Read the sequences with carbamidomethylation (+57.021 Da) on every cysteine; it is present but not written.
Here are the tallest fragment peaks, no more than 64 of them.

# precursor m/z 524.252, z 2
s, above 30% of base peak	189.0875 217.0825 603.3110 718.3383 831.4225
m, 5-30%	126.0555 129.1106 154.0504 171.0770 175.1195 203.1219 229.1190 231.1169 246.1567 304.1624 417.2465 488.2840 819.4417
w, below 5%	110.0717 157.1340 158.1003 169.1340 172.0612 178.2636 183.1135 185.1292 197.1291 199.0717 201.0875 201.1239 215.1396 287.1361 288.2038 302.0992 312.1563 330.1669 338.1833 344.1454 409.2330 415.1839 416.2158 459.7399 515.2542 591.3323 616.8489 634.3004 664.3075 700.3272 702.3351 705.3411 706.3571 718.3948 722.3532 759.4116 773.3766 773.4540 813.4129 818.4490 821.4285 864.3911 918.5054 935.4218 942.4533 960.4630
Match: SEIDDAIER (prob. 0.99)
PTMs: none | Elemental formula: C42H70N12O19 | Matched intensity: 78% | Bond coverage: 8 of 8 | Organism: Rhizobium etli
Explained peaks:
157.13 internal AI-CO
175.12 y(1)
185.13 internal AI
189.09 a(2)
199.07 b(2)-H2O
201.12 internal ID-CO
217.08 b(2)
229.12 internal ID
287.14 y(2)-NH3
302.10 internal DDA
304.16 y(2)
312.16 b(3)-H2O
330.17 b(3)
344.15 internal IDD
415.18 internal IDDA
416.22 y(7)(2+)
417.25 y(3)
488.28 y(4)
603.31 y(5)
700.33 y(6)-H2O
718.34 y(6)
813.41 y(7)-H2O
831.42 y(7)
942.45 y(8)-H2O
960.46 y(8)

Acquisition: Sample species: Rhizobium etli CFN 42. Experimental condition: strain: CFN42; material: free-living cells; setting: free-living culture; time: 6 h growth; medium: minimal medium with ammonium chloride and succinate. The protease used was trypsin. Acquired on LTQ with HCD.